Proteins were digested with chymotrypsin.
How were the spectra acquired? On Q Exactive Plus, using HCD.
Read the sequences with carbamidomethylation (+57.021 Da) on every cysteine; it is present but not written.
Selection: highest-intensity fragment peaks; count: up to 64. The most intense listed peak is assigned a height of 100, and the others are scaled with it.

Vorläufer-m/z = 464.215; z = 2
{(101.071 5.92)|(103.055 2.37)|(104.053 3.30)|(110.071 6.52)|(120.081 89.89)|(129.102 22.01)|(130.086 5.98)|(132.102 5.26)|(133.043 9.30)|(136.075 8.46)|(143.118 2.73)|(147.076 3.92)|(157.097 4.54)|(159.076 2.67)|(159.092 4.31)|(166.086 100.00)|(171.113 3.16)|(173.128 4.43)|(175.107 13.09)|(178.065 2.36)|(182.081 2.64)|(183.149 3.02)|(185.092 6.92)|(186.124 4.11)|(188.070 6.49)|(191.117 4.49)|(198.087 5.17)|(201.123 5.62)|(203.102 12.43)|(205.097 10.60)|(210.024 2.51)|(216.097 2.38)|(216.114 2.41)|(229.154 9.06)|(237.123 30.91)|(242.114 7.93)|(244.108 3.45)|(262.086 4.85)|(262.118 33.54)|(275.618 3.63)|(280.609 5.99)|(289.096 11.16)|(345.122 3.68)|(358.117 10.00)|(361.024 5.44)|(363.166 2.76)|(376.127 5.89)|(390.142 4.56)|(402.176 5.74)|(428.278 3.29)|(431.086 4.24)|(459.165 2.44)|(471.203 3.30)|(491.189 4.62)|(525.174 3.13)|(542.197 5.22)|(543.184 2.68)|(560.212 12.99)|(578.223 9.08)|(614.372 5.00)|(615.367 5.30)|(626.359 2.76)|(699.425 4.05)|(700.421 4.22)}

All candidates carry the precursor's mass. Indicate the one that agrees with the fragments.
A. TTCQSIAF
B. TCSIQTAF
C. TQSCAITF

Candidate A, TTCQSIAF.

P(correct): 0.99
Assignments: 166.086 -> y1, 120.081 -> imm F, 237.123 -> y2, 175.107 -> a2, 560.212 -> b5-H2O, 203.102 -> b2, 289.096 -> internal-CQ, 358.117 -> internal-CQS-H2O, 133.043 -> imm C(cam), 578.223 -> b5, 185.092 -> b2-H2O, 101.071 -> imm Q, 376.127 -> internal-CQS, 201.123 -> internal-SI, 198.087 -> internal-QS-H2O, 262.086 -> internal-TC, 491.189 -> b4, 390.142 -> internal-TCQ, 173.128 -> internal-SI-CO, 345.122 -> b3-H2O, 216.097 -> internal-QS